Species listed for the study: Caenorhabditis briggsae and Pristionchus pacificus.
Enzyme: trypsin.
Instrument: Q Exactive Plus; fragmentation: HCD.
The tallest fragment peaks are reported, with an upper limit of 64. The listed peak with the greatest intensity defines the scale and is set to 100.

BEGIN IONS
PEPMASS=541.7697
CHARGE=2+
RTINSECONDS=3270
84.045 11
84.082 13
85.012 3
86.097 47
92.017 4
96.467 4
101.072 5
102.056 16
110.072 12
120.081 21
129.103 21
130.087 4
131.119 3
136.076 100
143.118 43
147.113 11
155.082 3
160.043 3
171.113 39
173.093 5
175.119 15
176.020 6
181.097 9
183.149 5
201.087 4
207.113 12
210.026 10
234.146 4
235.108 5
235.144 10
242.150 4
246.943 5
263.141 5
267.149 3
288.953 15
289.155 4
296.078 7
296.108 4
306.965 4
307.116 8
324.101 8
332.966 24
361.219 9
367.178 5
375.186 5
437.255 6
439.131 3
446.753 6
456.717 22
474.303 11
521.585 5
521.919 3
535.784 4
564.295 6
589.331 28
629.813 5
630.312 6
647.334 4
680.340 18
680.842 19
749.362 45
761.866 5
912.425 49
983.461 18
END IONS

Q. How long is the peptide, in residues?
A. Residues: 9.

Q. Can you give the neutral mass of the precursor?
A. Multiplying (m/z − 1.00728) by 2 gives a neutral mass of 1081.525 Da.

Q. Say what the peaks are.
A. 86.10 immonium L/I | 136.08 immonium Y | 143.12 a2+ | 171.11 b2+ | 175.12 y1+ | 207.11 internal-AY-CO | 235.11 internal-AY | 296.11 internal-YC[+57.0215]-CO | 324.10 internal-YC[+57.0215] | 361.22 y3+ | 375.19 y6++ | 439.13 internal-YC[+57.0215]D | 456.72 y7++ | 474.30 y4+ | 589.33 y5+ | 749.36 y6+ | 912.43 y7+ | 983.46 y8+

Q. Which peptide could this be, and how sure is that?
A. VAYC[+57.0215]DLSVR, 99%